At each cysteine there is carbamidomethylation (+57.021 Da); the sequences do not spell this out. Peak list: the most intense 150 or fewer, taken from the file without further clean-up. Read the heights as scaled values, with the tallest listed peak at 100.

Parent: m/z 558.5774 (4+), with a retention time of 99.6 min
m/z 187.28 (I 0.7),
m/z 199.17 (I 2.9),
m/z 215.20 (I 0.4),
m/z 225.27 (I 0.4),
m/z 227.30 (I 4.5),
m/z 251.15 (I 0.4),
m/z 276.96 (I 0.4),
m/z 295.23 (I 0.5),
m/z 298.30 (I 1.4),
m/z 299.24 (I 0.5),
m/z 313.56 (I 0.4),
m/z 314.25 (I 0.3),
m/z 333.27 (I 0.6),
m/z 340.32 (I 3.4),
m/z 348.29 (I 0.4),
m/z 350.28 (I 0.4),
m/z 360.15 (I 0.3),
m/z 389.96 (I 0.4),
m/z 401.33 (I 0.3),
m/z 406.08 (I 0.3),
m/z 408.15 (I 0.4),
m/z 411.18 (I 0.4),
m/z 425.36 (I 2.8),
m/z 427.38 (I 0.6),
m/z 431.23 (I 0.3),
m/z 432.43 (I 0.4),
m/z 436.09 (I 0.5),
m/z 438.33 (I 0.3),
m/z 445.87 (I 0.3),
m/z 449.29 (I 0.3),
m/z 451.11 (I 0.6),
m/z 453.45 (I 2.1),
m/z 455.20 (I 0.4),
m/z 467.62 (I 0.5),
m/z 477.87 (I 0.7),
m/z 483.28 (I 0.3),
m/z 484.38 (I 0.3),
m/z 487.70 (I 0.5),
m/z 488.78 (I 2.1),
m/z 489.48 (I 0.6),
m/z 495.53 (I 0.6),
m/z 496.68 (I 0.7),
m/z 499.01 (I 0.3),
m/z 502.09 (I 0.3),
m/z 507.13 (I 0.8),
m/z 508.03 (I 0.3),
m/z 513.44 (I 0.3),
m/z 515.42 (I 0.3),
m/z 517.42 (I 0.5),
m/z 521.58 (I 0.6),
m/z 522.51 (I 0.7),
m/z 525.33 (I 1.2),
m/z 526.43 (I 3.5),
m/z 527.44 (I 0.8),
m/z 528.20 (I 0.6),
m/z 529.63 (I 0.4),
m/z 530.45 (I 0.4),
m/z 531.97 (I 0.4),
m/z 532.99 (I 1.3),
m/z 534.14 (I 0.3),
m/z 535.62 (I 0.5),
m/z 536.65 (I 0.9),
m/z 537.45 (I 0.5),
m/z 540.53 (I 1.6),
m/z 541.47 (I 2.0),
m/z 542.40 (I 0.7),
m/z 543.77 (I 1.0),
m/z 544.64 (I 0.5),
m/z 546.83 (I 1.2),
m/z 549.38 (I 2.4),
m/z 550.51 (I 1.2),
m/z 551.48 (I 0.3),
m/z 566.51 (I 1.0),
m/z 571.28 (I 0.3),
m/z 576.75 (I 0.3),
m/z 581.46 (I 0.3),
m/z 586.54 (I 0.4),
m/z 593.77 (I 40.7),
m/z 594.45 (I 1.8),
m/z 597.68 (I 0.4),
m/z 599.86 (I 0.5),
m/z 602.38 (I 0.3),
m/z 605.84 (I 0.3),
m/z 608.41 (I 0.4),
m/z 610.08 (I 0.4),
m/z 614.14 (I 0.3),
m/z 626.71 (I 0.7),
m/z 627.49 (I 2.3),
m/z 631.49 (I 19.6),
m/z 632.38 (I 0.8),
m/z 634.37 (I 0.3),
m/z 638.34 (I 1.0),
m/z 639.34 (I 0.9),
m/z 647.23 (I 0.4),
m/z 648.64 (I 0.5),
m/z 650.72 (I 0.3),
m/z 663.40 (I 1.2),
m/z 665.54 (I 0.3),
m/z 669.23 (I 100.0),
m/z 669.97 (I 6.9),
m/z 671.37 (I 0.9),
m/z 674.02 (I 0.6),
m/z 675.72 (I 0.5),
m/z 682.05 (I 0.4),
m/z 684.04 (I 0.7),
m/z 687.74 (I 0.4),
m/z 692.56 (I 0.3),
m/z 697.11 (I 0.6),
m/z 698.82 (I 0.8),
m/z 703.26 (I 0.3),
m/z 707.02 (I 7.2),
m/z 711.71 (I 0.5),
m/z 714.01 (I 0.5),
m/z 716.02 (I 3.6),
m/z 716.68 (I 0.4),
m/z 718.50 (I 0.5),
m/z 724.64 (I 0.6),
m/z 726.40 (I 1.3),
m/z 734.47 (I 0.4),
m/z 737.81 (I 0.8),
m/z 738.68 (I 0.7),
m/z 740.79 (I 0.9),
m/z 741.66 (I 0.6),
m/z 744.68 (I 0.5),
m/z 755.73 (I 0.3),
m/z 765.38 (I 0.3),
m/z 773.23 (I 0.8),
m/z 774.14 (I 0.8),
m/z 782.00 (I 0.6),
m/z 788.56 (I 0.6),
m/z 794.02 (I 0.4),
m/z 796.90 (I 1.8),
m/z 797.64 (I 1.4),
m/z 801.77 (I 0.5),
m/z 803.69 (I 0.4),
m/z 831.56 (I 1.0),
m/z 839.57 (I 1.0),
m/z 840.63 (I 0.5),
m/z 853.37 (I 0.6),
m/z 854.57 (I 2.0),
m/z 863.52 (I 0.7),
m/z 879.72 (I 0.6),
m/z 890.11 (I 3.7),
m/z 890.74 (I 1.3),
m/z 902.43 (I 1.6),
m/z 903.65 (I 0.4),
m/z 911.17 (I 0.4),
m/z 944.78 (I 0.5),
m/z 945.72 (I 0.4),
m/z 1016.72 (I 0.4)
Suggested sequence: ILLIPK[+8.0142]DPNDDK[+8.0142]DVIVEIR[+10.0083]
Conf.: 99%
Calculated monoisotopic mass: 2230.2783 Da
Mass error: +1.0 ppm
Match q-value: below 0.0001
Protein match: Peptide chain release factor 1 (prfA, A6QIW2)
Organism: Staphylococcus aureus
Observed mass: 2230.280 Da
Residues whose order the peaks leave open: P5-D7, P8-I15, V16-R19
Assignments: y4 = 526.43; y12++ = 716.02; y15++ = 890.11; y15+++ = 593.77; y16+++ = 631.49; y17+++ = 669.23; b2 = 227.30; b3 = 340.32; b4 = 453.45; a2 = 199.17; a4 = 425.36; y4 isotope = 527.44

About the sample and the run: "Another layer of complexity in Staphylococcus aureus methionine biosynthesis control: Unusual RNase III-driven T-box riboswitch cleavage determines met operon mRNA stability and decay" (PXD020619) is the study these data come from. Organism(s): Staphylococcus aureus subsp. aureus str. Newman. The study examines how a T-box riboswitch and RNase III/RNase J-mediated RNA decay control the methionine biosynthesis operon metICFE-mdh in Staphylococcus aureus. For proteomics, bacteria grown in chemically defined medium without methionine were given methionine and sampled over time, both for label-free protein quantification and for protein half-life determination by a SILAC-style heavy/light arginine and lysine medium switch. Enzymatic digestion was performed using trypsin. The method of fragmentation was CID. The fragment scans are low resolution (about ±0.5 m/z).